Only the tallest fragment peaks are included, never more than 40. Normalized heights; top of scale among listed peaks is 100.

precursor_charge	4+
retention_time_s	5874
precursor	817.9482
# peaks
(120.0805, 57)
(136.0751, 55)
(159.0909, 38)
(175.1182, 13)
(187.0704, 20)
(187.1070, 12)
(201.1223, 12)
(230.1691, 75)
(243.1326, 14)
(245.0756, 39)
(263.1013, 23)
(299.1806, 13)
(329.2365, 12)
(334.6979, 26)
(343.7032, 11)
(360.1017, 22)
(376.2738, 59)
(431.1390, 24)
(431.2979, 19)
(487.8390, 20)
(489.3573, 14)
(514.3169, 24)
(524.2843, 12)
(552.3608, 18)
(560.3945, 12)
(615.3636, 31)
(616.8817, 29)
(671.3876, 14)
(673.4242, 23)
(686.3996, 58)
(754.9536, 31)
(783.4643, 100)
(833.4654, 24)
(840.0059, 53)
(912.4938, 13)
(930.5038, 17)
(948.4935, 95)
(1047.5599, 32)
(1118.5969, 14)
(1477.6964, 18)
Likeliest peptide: (tmt)-VGQTAFDVADEDILGYLEELQK(tmt)K(tmt) (0.99)
Formula: C139[13C]12H241N30[15N]3O46; Precursor mass error: -6.4 ppm; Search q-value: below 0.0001
Fragment annotation: 120.0805 imm(F) | 136.0751 imm(Y) | 187.0704 int AD | 230.1691 intact tag | 243.1326 int LE | 245.0756 int DE | 263.1013 int FD | 329.2365 b1 | 360.1017 int DED | 376.2738 y1 | 431.1390 int ADED | 431.2979 y3^2 | 487.8390 y4^2 | 514.3169 b3 | 552.3608 y5^2 | 615.3636 b4 | 616.8817 y6^2 | 673.4242 y7^2 | 686.3996 b5 | 754.9536 y8^2 | 783.4643 y9^2 | 833.4654 b6 | 840.0059 y10^2 | 948.4935 b7 | 1047.5599 b8 | 1118.5969 b9 | 1477.6964 b12

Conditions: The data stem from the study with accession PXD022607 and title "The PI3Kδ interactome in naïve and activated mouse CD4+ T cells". The sample is from Mus musculus. The protease here was trypsin. The fragmentation method was HCD, and the measurements were made on Q Exactive Plus.